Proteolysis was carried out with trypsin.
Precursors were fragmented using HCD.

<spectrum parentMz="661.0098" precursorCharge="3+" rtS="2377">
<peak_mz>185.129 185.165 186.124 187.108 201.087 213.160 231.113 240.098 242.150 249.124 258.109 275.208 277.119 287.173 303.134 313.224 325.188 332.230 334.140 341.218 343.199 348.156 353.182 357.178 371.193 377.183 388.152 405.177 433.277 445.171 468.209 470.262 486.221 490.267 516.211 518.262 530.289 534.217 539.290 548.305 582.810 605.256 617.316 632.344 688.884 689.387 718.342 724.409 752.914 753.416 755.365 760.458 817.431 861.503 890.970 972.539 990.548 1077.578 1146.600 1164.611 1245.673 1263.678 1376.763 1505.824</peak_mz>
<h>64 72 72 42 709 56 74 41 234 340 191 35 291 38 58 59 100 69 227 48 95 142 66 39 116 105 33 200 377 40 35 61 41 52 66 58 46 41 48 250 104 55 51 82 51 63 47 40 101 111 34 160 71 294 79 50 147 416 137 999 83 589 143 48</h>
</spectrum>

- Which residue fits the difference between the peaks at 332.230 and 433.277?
  The gap is 101.047, which matches threonine (T), residue mass 101.048.

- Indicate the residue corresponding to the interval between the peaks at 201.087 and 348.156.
  The distance between the peaks is 147.069, which fits the residue mass of phenylalanine (F), 147.068.

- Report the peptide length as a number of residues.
  Residues: 19.

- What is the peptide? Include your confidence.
  AEFEGAIVSSETVLDTGKK (very high)

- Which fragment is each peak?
  185.129 = int AI, 185.165 = int IV-CO, 186.124 = int GK, 187.108 = int VS, 201.087 = b2, 213.160 = int IV, 240.098 = int EGA-H2O, 242.150 = int GAI, 249.124 = int EF-CO, 258.109 = int EGA, 275.208 = y2, 277.119 = int EF, 287.173 = int TGK, 332.230 = y3, 334.140 = int FEG, 341.218 = int GAIV, 348.156 = b3, 371.193 = int EGAI, 405.177 = int FEGA, 433.277 = y4, 516.211 = b5-H2O, 530.289 = y5-H2O, 534.217 = b5, 539.290 = y10^2+, 548.305 = y5, 582.810 = y11^2+, 605.256 = b6, 632.344 = y12^2+, 688.884 = y13^2+, 689.387 = y13^2+ isotope, 718.342 = b7, 724.409 = y14^2+, 752.914 = y15^2+, 753.416 = y15^2+ isotope, 760.458 = y7, 817.431 = y16^2+, 861.503 = y8, 890.970 = y17^2+, 972.539 = y9-H2O, 990.548 = y9, 1077.578 = y10, 1146.600 = y11-H2O, 1164.611 = y11, 1245.673 = y12-H2O, 1263.678 = y12, 1376.763 = y13

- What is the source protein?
  Pentapeptide repeat family protein (CT0918, Q8KDX6), residues 343 to 361.